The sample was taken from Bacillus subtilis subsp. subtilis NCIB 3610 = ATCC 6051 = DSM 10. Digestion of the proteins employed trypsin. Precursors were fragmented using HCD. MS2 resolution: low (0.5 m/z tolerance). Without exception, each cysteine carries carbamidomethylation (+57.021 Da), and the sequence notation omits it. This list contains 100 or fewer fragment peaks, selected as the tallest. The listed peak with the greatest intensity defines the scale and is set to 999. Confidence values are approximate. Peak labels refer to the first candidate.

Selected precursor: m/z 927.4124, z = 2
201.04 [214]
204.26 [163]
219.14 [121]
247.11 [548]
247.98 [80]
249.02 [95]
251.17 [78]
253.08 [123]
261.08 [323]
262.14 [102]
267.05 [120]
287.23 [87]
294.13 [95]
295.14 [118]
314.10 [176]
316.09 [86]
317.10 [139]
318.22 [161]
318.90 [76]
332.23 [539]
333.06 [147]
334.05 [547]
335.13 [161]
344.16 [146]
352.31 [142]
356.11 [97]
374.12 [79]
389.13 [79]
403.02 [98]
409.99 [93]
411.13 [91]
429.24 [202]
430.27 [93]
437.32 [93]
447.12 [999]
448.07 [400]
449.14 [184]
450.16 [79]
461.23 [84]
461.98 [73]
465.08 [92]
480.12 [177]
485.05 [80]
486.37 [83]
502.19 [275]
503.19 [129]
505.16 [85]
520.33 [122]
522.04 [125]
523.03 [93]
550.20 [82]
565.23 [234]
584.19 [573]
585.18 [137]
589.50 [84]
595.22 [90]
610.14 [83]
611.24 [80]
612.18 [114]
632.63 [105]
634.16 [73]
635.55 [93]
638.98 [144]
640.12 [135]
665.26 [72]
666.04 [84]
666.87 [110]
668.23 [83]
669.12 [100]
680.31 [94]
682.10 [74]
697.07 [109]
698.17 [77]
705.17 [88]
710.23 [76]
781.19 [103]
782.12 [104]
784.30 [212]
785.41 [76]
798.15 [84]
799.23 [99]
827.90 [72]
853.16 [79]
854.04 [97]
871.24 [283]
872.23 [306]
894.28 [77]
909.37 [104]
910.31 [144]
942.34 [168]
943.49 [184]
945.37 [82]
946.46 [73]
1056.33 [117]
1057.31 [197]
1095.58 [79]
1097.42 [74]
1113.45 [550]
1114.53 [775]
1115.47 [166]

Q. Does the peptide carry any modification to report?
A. No, none to report.

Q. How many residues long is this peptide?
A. 18 residues in total.

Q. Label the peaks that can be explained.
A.
261.08  y3+
584.19  y6+
784.30  y8+
942.34  y10+
1056.33  y11+
1113.45  y12+
201.04  b2+
798.15  b7+
680.31  y7-NH3+
1095.58  y12-H2O+
894.28  b8-H2O+
550.20  a5+
314.10  b3-H2O+ or y4-H2O+
332.23  y4+ or b3+
447.12  y5+ or b4+
585.18  y6+ isotope
785.41  y8+ isotope

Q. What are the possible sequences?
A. LSMDMYGNASSLHDAGGK (confidence 0.99)

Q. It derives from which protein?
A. Putative cysteine desulfurase NifS (nifS, P38033), residues 23 to 40.

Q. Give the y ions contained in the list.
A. y3, y6, y8, y10, y11 and y12.

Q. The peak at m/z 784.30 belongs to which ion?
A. At m/z 784.30: y8+, corresponding to the last 8 residues (SLHDAGGK), charge 1+.

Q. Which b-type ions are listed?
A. b2 and b7.